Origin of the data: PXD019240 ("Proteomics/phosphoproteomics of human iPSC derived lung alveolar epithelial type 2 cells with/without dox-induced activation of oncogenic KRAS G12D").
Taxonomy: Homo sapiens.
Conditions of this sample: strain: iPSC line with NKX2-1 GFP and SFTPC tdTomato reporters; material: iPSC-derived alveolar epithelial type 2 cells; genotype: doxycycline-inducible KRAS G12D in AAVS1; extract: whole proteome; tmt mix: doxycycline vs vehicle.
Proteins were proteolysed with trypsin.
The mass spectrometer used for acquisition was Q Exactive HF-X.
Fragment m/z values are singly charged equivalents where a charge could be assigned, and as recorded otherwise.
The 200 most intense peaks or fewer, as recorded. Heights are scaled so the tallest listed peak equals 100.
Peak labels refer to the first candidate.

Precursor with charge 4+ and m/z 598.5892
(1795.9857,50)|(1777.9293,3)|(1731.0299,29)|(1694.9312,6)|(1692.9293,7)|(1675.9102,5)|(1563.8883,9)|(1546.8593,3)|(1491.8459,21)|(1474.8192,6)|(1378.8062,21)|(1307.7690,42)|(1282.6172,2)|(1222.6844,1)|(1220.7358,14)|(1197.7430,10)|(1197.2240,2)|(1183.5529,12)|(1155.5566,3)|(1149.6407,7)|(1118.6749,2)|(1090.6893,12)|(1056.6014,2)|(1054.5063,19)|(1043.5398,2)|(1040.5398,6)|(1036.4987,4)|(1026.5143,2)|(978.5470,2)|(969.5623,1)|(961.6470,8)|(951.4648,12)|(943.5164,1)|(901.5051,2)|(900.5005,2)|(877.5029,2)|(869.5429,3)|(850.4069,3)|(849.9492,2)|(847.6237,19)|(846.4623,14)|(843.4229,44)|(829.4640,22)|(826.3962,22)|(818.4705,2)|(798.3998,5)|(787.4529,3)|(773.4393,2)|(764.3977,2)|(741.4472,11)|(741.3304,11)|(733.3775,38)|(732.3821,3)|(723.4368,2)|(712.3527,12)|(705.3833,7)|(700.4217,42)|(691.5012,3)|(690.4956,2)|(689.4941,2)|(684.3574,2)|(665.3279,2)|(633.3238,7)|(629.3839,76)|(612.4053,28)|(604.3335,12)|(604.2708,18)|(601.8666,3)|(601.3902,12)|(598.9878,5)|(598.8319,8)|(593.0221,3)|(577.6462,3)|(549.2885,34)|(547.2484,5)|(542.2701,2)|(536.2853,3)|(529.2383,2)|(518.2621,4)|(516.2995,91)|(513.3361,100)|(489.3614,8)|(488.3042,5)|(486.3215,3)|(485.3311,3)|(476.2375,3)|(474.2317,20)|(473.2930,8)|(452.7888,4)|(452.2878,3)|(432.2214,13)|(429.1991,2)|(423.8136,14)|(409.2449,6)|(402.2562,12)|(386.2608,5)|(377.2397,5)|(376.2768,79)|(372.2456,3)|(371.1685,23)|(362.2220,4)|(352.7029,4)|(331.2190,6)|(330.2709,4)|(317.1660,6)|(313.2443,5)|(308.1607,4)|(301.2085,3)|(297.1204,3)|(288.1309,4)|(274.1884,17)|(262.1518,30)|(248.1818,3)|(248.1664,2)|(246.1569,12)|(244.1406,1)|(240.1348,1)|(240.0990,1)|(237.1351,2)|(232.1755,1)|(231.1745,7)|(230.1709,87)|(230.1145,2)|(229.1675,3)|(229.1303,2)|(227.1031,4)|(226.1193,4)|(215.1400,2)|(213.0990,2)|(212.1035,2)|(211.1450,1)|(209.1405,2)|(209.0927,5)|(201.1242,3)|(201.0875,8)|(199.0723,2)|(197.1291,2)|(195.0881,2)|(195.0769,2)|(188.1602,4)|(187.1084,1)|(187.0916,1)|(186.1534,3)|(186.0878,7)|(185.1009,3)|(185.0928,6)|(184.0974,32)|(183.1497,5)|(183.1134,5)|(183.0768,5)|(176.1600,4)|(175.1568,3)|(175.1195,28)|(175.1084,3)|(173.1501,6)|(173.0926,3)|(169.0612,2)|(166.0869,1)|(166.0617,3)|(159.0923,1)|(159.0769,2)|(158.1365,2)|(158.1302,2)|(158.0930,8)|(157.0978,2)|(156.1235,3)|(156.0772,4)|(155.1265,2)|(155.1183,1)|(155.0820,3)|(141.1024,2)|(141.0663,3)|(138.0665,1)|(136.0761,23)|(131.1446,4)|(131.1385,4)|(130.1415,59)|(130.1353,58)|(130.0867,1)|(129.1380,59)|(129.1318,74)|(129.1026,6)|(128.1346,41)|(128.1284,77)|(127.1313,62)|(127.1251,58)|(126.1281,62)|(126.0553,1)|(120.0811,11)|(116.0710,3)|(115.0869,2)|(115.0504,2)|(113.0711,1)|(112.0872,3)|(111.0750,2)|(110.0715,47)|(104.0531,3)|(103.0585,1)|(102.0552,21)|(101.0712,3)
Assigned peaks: [(376.28, "y1 +K(+229.16)"), (489.36, "y2 +I"), (423.81, "y3^2 +K(+229.16)"), (961.65, "y4 +D"), (1090.69, "y5 +E"), (1491.85, "y9"), (846.46, "y11^2 +EA"), (331.22, "b1 +(+229.16)-T"), (402.26, "b2 +A"), (516.30, "b3 +N"), (629.38, "b4 +L"), (700.42, "b5 +A"), (829.46, "b6 +E"), (900.50, "b7 +A"), (1474.82, "y9-NH3"), (773.44, "y10-NH3^2"), (488.30, "a3"), (601.39, "a4"), (102.06, "imm E"), (230.17, "whole tag"), (126.13, "reporter ion"), (127.13, "reporter ion"), (127.13, "reporter ion"), (128.13, "reporter ion"), (128.13, "reporter ion"), (129.13, "reporter ion"), (129.14, "reporter ion"), (130.14, "reporter ion"), (130.14, "reporter ion"), (131.14, "reporter ion"), (131.14, "reporter ion"), (103.06, "imm E isotope"), (231.17, "whole tag isotope"), (232.18, "whole tag 2nd isotope"), (901.51, "b7 isotope")]
Sequence: (+229.16)-TANLAEANASEEDK(+229.16)IK(+229.16) (prob. 0.99)
Molecular formula: C94[13C]12H178N23[15N]3O35 | Share of listed intensity explained: 47% | Bond coverage: 12 of 15 | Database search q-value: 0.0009 | Protein match: E3 ubiquitin-protein ligase RBBP6 (RBBP6, Q7Z6E9) | Protein positions: 117-132 | Protein's organism: Homo sapiens | Residues whose order the peaks leave open: N8-E11